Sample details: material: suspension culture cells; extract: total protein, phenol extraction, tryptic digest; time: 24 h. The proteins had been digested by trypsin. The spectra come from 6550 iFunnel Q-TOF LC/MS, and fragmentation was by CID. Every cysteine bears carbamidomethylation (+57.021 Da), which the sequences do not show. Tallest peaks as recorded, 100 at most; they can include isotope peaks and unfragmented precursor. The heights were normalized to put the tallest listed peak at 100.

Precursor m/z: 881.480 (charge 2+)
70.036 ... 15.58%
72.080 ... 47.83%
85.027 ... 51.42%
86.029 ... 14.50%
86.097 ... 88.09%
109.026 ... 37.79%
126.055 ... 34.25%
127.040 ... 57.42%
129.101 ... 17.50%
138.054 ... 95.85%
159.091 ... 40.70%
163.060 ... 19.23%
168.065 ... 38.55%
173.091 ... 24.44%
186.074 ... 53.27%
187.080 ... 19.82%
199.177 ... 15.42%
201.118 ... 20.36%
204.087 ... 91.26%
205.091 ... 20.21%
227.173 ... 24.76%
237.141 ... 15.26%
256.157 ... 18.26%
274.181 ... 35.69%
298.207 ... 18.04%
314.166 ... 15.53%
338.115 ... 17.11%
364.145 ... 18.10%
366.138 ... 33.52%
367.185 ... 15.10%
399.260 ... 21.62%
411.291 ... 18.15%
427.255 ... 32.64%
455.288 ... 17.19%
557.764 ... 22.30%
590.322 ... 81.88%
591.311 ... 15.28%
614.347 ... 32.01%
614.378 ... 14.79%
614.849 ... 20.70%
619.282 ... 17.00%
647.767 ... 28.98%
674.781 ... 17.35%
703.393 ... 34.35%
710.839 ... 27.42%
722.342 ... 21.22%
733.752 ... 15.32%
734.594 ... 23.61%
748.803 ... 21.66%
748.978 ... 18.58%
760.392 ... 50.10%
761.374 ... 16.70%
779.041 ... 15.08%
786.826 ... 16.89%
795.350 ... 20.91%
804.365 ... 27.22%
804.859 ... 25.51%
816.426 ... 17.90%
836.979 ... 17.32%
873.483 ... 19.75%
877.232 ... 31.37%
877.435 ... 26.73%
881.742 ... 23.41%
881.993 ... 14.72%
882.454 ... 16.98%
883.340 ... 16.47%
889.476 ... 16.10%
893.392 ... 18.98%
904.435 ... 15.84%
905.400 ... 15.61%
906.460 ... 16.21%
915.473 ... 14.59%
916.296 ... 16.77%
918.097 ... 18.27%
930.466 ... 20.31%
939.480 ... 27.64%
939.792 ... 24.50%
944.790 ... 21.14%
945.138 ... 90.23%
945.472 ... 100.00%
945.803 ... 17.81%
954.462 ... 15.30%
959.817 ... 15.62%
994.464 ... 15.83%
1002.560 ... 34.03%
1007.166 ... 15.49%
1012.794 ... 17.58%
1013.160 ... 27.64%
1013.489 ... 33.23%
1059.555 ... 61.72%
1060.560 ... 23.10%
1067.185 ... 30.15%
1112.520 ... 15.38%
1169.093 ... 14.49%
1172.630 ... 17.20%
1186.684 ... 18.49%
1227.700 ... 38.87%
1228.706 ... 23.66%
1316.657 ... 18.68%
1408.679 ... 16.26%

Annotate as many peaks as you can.
imm(L/I) 86.097; b_5 590.322; y_10 1059.555; y_8 760.392; imm(V) 72.080; imm(W) 159.091; y_2 274.181; b_6 703.393; b_8 1002.560; b_4 427.255; b_2 227.173; y_10 13C 1060.560; a_4 399.260; y_9 873.483; int(AEY) 364.145; b_3 298.207; y_15-NH3++ 816.426; y_11 1172.630; b_7 889.476; a_2 199.177

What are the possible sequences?
1. IIAEYIWIGGSGLDVR | good
2. IIAEYIWIGGSGIDVR | speculative

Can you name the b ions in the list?
b2, b3, b4, b5, b6, b7 and b8.

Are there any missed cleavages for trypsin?
No.